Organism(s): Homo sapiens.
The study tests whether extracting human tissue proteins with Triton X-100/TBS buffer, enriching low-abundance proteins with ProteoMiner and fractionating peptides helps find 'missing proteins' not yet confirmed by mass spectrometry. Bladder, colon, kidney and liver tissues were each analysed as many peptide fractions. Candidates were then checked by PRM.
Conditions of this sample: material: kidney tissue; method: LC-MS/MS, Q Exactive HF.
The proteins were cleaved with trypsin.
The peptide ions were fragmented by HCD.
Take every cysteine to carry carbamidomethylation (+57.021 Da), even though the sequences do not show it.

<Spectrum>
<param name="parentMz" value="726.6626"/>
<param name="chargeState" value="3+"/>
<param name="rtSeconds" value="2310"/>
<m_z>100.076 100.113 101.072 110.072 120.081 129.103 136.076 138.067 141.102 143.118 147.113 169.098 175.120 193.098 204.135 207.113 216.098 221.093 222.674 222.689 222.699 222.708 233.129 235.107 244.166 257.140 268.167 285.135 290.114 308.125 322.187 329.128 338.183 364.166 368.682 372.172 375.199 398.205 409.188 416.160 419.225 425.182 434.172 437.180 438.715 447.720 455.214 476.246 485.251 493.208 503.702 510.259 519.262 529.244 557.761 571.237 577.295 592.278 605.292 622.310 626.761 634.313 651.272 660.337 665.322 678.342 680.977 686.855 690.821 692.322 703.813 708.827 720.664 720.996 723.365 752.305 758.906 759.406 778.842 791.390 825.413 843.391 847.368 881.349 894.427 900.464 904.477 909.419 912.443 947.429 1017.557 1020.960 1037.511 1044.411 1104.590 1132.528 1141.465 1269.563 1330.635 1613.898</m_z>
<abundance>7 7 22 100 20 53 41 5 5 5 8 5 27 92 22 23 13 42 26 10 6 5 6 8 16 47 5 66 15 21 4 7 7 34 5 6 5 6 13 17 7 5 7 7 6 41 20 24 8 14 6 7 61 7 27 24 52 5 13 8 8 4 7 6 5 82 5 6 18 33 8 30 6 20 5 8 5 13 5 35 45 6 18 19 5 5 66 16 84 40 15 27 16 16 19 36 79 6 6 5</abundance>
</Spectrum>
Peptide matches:
  HFSIHTGEKPYECVECGK, 99%
PTMs: only the fixed ones | Calculated monoisotopic mass: 2176.9670 Da | Precursor error: -0.5 ppm | Bonds covered: 15 of 17
Labelled peaks: y1 at 147.113, y2 at 204.135, y3 at 364.166, y4 at 493.208, y5 at 592.278, y6 at 752.305, y7 at 881.349, y8 at 1044.411, y9 at 1141.465, y9^2+ at 571.237, y10 at 1269.563, y13^2+ at 778.842, y14^2+ at 847.368, y16^2+ at 947.429, y17^2+ at 1020.960, y17^3+ at 680.977, b2 at 285.135, b4 at 485.251, b5 at 622.310, b6 at 723.365, b8 at 909.419, b8^2+ at 455.214, b9 at 1037.511, b9^2+ at 519.262, b14^2+ at 843.391, y1-18 at 129.103, b9-18^2+ at 510.259, a2 at 257.140, prec-18^3+ at 720.664, prec-17^3+ at 720.996, int SIH at 338.183, Imm-H at 110.072, Imm-F at 120.081, Imm-Y at 136.076